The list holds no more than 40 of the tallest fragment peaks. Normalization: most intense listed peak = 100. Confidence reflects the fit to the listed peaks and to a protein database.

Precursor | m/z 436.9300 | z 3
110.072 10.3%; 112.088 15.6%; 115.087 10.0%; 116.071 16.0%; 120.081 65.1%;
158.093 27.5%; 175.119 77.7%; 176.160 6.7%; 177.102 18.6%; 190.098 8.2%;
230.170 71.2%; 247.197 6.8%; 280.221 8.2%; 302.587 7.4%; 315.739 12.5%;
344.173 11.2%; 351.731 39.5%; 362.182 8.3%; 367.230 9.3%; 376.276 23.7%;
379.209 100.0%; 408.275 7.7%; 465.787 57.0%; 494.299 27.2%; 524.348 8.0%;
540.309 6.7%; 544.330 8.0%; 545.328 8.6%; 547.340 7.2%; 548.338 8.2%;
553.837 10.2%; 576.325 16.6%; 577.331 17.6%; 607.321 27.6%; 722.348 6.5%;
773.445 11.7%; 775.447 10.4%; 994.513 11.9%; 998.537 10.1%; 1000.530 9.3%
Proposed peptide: [TMT6plex]-K[TMT6plex]DLDGFR
Assignment confidence: high
Modifications: a TMT 6/10/11-plex tag on the N-terminus and a TMT 6/10/11-plex tag on K1
Theoretical neutral mass: 1307.7603 Da
Explained intensity: 64%
Cleavages seen: 6 of 6
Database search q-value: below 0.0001
From protein: UTP--glucose-1-phosphate uridylyltransferase (Ugp2, Q91ZJ5)
Location: 53-59
Protein's organism: Mus musculus
Neutral mass: 1307.768 Da
Labelled peaks:
ion	m/z
y3	379.209
y1	175.119
cleaved tag	230.170
imm(F)	120.081
b4^2	465.787
b2^2	351.731
y5	607.321
y1-17	158.093
b5^2	494.299
imm(R-17)	112.088
y3-17	362.182
b3^2	408.275
y6	722.348

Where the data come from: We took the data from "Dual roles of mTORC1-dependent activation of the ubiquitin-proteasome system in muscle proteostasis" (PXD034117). The origin of the sample is Mus musculus. The proteins had been digested by trypsin. The measurements were made on Q Exactive HF.